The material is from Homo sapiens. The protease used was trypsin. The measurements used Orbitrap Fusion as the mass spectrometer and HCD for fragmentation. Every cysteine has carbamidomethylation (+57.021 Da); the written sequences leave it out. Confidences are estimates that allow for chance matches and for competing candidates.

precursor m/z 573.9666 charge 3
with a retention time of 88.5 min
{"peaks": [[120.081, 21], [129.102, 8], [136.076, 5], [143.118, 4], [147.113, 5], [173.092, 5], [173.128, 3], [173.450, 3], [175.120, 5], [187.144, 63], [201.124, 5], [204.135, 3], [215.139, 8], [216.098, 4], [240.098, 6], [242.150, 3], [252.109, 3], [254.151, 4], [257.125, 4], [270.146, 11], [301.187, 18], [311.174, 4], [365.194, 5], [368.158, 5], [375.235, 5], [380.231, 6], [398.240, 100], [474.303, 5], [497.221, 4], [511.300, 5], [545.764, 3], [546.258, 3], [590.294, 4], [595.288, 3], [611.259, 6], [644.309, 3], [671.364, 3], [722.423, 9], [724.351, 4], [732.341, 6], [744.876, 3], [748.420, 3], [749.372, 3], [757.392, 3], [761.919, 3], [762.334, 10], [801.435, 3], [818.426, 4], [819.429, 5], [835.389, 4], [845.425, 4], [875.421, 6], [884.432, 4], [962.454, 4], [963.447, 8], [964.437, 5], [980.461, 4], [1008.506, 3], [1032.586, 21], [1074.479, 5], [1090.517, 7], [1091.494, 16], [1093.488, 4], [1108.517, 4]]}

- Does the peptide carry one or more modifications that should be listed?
  No modifications to list.

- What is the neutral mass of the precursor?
  1718.878 Da = 3 × (m/z − 1.00728).

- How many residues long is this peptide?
  Peptide length = 15 residues.

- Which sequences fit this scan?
  TLQQQINHIMDPPGK
Match probability: 99%

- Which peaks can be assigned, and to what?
  147.113: y1
204.135: y2
301.187: y3
398.240: y4
644.309: y6
757.392: y7
215.139: b2
129.102: y1-H2O
380.231: y4-H2O
187.144: a2
242.150: int. LQ
252.109: int. NH
257.125: int. QQ
365.194: int. INH
497.221: int. HIMD